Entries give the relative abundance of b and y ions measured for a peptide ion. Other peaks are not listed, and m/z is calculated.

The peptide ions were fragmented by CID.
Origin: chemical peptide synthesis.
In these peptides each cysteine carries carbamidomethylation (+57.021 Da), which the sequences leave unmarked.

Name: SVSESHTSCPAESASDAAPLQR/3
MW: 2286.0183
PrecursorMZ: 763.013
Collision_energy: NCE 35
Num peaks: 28
385.711 1 y7^2
513.314 84 y4
572.240 3 b11^2
584.352 26 y5
627.273 4 b6
636.762 8 b12^2
655.389 13 y6
656.828 10 y13^2
680.278 8 b13^2
715.796 10 b14^2
728.321 2 b7
736.844 3 y14^2
770.416 8 y7
815.353 2 b8
816.826 10 b16^2
852.344 31 b17^2
857.448 27 y8
887.863 100 b18^2
928.485 5 y9
936.389 1 b19^2
975.384 7 b9
992.931 3 b20^2
1015.517 6 y10
1050.966 2 y20^2
1056.961 7 b21^2
1143.474 2 b11
1144.559 2 y11
1272.516 4 b12

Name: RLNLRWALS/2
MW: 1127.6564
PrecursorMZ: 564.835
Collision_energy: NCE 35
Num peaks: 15
219.134 7 y2
327.214 12 b5^2
384.235 4 b3
420.254 8 b6^2
455.772 23 b7^2
476.250 1 y4
486.785 2 y8^2
497.319 7 b4
512.314 100 b8^2
632.352 3 y5
653.421 7 b5
745.436 5 y6
859.478 6 y7
910.537 2 b7
972.562 12 y8

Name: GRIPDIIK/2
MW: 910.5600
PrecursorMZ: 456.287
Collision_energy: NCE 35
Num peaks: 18
147.113 24 y1
212.637 16 b4^2
214.130 6 b2
260.197 14 y2
270.150 2 b5^2
326.692 7 b6^2
327.214 4 b3
349.726 3 y6^2
373.281 63 y3
383.235 5 b7^2
424.267 3 b4
427.777 16 y7^2
488.308 2 y4
539.294 100 b5
585.361 8 y5
652.378 64 b6
698.445 9 y6
765.462 83 b7